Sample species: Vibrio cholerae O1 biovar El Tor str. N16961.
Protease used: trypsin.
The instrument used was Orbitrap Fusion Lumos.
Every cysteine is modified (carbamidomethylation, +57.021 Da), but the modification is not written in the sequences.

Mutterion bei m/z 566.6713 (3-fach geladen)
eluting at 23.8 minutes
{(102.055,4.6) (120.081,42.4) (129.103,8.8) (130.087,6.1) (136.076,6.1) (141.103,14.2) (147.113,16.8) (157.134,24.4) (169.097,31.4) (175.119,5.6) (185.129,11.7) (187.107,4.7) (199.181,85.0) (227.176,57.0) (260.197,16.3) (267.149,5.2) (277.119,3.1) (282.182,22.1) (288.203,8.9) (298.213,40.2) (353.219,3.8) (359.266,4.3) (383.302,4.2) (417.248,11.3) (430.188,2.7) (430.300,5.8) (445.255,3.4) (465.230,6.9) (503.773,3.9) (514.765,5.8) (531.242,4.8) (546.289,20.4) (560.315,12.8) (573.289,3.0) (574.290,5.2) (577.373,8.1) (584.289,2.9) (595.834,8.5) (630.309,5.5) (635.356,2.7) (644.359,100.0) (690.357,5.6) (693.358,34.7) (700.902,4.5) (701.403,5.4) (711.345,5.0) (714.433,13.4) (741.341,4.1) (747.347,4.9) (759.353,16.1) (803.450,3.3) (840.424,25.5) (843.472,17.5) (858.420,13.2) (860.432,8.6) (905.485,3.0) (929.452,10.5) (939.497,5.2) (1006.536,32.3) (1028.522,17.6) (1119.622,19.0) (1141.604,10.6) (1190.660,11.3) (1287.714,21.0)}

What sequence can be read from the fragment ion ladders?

The precursor sits at m/z 566.6713 with charge 3+, so the neutral mass is 1696.992 Da.

The y series goes from the C-terminus, and its starting value is water plus a proton (19.018):
y1 147.113: +128.095 = K
y2 260.197: +113.084 = L/I
y3 359.266: +99.069 = V
y4 430.300: +71.034 = A
y5 577.373: +147.073 = F
y6 714.433: +137.060 = H
y7 843.472: +129.039 = E
y8 1006.536: +163.064 = Y
y9 1119.622: +113.086 = L/I
y10 1190.660: +71.038 = A
y11 1287.714: +97.054 = P
From the final y ion to the full peptide (MH+): 410.29 = a stretch that the mass alone does not identify

b ladder, starting at 1.007 for a proton, read from the N-terminus:
b2 227.176: +226.169 = perhaps L/I + L/I
b3 298.213: +71.037 = A

The complement of y 1287.714 lies 113.08 from b 298.213: L/I

Partial sequence: [226.169 Da]ALPALYEHFAVLK. Mass does not tell L from I, so L stands for either.

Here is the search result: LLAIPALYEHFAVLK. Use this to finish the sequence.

LL weighs 226.168, for the gap of 226.169.
Total: 1696.992 Da calculated, 1696.992 Da from the precursor.

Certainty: 0.99
Marked peaks: 644.359 is y11²⁺ | 199.181 is a2 | 227.176 is b2 | 120.081 is imm(F) | 298.213 is b3 | 1006.536 is y8 | 169.097 is internal-PA | 157.134 is internal-LA-CO | 282.182 is internal-AIP | 1287.714 is y11 | 1119.622 is y9 | 843.472 is y7 | 147.113 is y1 | 260.197 is y2 | 141.103 is internal-PA-CO | 714.433 is y6 | 560.315 is y9²⁺ | 185.129 is internal-LA | 1190.660 is y10 | 129.103 is y1-H2O | 595.834 is y10²⁺ | 577.373 is y5 | 136.076 is imm(Y) | 130.087 is y1-NH3 | 430.300 is y4 | 701.403 is y12²⁺ 13C | 574.290 is internal-PALYE | 711.345 is internal-PALYEH | 102.055 is imm(E) | 700.902 is y12²⁺ | 359.266 is y3 | 503.773 is y8²⁺ | 353.219 is internal-AIPA | 635.356 is y11-H2O²⁺